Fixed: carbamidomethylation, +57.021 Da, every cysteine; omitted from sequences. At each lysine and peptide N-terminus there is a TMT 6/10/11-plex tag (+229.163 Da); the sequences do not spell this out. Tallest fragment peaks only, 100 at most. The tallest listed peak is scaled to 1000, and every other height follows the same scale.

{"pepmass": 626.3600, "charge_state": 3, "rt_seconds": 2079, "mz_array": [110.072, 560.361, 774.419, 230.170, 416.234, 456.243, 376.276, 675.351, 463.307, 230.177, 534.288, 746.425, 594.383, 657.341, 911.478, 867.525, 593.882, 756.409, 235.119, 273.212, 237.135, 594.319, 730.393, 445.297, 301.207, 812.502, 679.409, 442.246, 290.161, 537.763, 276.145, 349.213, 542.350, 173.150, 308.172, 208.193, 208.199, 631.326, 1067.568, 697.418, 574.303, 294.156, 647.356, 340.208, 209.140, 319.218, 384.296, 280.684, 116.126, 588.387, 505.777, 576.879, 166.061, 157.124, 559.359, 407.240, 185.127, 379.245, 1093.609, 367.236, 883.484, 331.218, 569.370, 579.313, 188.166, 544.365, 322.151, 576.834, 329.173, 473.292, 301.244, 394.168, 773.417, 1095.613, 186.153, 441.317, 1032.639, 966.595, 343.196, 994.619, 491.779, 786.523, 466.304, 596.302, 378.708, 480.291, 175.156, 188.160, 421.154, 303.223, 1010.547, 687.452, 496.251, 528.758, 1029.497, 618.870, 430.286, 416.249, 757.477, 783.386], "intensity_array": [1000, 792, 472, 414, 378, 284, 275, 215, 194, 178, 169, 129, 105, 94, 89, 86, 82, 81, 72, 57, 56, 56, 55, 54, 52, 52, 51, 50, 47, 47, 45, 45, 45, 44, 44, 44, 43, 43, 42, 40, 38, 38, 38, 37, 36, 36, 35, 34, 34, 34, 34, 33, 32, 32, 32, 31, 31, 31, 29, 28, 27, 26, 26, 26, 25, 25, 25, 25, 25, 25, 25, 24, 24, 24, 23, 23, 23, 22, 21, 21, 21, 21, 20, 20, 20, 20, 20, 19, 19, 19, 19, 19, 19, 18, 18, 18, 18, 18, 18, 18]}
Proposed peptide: AN[Deamidated]GTTVHVGIHPSK (confidence 99%)
PTMs: deamidation on N2
Mass error: +0.5 ppm
Matched intensity: 73%
Bonds covered: 12 of 13
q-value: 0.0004
Identified fragments: 110.072 is imm. H, 560.361 is y3, 774.419 is b6, 230.170 is cleaved tag, 416.234 is b2, 456.243 is b7^2, 376.276 is y1, 675.351 is b5, 463.307 is y2, 534.288 is b9^2, 746.425 is a6, 657.341 is b5-H2O, 911.478 is b7, 867.525 is y6, 756.409 is b6-H2O, 235.119 is HP internal, 273.212 is a1, 237.135 is VH internal, 445.297 is y2-H2O, 301.207 is b1, 679.409 is y4-H2O, 349.213 is y4^2, 542.350 is y3-H2O, 308.172 is GIH internal, 1067.568 is b9, 697.418 is y4, 574.303 is b4, 294.156 is HVG internal, 647.356 is a5, 340.208 is y4-H2O^2, 209.140 is VH-CO internal, 280.684 is y3^2, 505.777 is b8^2, 407.240 is HVGI internal, 883.484 is a7, 322.151 is HPS internal, 966.595 is y7, 1010.547 is b8

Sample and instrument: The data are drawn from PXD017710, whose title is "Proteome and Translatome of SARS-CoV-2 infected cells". Organism: Homo sapiens. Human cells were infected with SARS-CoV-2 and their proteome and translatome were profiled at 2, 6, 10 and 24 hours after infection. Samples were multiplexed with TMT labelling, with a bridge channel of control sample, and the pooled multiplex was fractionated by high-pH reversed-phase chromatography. Experimental condition: run type: fraction series; material: cells; fraction: 7. The proteins were cleaved with trypsin. Which instrument and fragmentation? Q Exactive HF and HCD.